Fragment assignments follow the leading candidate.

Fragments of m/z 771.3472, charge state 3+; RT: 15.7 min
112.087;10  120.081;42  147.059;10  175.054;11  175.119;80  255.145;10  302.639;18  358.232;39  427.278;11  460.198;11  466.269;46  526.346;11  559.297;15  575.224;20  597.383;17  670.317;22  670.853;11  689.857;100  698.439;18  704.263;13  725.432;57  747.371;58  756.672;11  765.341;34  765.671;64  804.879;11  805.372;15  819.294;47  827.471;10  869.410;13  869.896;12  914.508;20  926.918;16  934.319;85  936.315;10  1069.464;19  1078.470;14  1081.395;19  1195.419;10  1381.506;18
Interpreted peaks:
689.86 y12²⁺
934.32 b8
175.12 y1
765.67 p-NH3³⁺
747.37 y13²⁺
819.29 b7
466.27 y8²⁺
120.08 F immonium
358.23 y6²⁺
765.34 p-H2O³⁺
670.32 y17³⁺
914.51 y8-NH3
575.22 b5
1069.46 b19²⁺
1081.40 b9
1381.51 b12
597.38 y5-NH3
926.92 y16²⁺
559.30 y10²⁺
869.41 y15²⁺
704.26 b6
427.28 y3-NH3
460.20 b4
175.05 b2
526.35 y4-NH3
804.88 y14²⁺
112.09 R-NH3 immonium
147.06 a2
827.47 y7-NH3
1195.42 b10
Hits: {"CAERDEDDFNGESETAVLRR": "99%"}
Elemental formula: C92H146N30O38S
Monoisotopic mass: 2311.0135 Da
Error: +2.7 ppm
Intensity explained: 83%
Bonds covered: 12 of 19
Protein match: Uncharacterized protein (LOC100827723, I1IQE0)
Taxon: Brachypodium distachyon
Measured neutral mass: 2311.020 Da
Residues whose order the peaks leave open: C1-A2, G11-E12, S13-E14, T15-R19

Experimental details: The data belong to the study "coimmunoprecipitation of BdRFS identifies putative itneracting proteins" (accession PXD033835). The biological material was derived from Brachypodium distachyon. Conditions of this sample: material: leaf; health: healthy; extract: co-immunoprecipitation eluate, in-gel trypsin digest. Proteins were subjected to digestion with trypsin. Fragmentation: HCD; instrument: Q Exactive HF.